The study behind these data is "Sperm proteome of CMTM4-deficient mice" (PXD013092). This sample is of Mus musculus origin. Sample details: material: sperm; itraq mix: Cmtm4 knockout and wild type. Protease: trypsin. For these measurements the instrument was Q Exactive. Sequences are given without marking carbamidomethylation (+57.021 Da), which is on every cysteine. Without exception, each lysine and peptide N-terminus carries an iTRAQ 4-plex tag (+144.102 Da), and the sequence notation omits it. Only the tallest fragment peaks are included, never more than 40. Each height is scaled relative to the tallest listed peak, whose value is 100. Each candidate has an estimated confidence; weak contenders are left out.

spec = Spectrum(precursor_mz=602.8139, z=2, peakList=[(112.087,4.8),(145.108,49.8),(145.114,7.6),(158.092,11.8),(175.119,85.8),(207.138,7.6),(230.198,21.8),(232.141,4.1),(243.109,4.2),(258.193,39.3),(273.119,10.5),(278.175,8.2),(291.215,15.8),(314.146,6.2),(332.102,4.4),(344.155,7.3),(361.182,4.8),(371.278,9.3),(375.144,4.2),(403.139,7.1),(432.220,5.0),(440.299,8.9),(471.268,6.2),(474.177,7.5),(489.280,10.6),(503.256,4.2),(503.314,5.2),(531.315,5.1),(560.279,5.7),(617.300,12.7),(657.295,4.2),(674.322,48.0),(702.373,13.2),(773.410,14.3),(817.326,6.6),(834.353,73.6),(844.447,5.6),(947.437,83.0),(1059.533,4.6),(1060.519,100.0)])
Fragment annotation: y1 (175.119) | y3 (361.182) | y4 (432.220) | y5 (503.256) | y6 (560.279) | y7 (617.300) | y8 (674.322) | y9 (834.353) | y10 (947.437) | b1 (258.193) | b2 (371.278) | b6 (702.373) | b7 (773.410) | b8 (844.447) | y1-NH3 (158.092) | y2-NH3 (273.119) | y3-NH3 (344.155) | y8-NH3 (657.295) | y9-NH3 (817.326) | a1 (230.198) | a3 (503.314) | int GGGA (243.109) | int CGGG (332.102) | Imm-R-NH3 (112.087) | whole tag (145.108)
Sequence: LLCGGGAAADR
Certainty: very strong
Close rivals: none close
Calculated mass: 1203.6152 Da; Mass error: -1.6 ppm; Matched intensity: 72%; Backbone bonds with an ion: 9 of 10; Protein match: Aldehyde dehydrogenase, mitochondrial (Aldh2, P47738); Organism: Mus musculus